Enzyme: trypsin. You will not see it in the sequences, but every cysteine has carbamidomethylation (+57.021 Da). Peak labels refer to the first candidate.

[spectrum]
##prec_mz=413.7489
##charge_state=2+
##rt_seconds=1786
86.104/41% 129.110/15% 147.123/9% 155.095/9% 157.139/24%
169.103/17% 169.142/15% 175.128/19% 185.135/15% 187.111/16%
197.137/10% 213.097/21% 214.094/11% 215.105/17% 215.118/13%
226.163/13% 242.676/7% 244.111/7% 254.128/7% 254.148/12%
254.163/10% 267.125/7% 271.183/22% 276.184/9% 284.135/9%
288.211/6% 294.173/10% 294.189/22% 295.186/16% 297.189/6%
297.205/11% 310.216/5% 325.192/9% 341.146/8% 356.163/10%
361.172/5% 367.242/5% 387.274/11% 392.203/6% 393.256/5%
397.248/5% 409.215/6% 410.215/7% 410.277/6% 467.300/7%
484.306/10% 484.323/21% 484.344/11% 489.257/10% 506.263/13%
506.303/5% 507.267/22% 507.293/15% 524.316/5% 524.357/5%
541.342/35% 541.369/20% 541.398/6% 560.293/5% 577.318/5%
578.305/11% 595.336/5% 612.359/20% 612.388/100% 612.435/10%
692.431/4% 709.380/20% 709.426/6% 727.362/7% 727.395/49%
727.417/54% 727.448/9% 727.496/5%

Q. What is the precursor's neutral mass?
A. The calculation (m/z − 1.00728) × 2 returns 825.483 Da.

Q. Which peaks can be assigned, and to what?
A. y6 (612.388) | y7 (727.417) | y4 (484.323) | b2 (215.105) | a2 (187.111) | y3 (387.274) | internal AGPV (325.192) | internal DAGP (341.146) | y4-NH3 (467.300) | internal PVL (310.216)

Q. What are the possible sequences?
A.
* VDAGPVLR (confidence 0.99)

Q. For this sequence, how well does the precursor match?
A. From the calculated m/z, 413.7427, an error of +15.0 ppm follows.

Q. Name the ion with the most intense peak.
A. The m/z 612.388 peak is y6, meaning the last 6 residues (AGPVLR), charge 1+.